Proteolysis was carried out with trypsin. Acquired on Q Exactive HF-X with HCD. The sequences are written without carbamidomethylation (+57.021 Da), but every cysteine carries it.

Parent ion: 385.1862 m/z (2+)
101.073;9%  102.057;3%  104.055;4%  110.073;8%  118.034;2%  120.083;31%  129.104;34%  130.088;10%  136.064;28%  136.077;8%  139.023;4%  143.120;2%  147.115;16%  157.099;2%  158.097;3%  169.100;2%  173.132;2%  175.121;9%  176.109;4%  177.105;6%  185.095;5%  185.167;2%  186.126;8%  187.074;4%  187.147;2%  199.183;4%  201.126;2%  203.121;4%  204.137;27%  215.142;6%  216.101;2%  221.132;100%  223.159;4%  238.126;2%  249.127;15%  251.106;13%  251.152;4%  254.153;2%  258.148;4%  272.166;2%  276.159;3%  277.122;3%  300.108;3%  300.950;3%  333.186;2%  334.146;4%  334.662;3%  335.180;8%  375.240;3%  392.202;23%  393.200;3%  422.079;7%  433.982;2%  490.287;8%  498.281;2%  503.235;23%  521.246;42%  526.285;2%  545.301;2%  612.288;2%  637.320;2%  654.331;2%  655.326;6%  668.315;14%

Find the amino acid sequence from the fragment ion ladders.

Neutral precursor mass: 768.358 Da, from m/z 385.1862 at charge 2+.

y fragments, read from the C-terminus, starting with one water and one proton (19.018):
y1 147.115: +128.097 = K
y2 204.137: +57.022 = G
y3 335.180: +131.043 = M
y4 392.202: +57.022 = G
y5 521.246: +129.044 = E
y6 668.315: +147.069 = F
Final y -> MH+: 101.05 = T

Matched peptide: TFEGMGK. Calculated mass: 768.348 Da.

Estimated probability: 99%
Peak labels:
imm(E) 102.057
imm(M) 104.055
imm(F) 120.083
y1-18 129.104
y1-17 130.088
y1 147.115
y2-18 186.126
int(EG) 187.074
y2 204.137
a2 221.132
b2 249.127
int(FE) 277.122
int(FEG) 334.146
y6^2+ 334.662
y3 335.180
y4 392.202
y5-18 503.235
y5 521.246
y6 668.315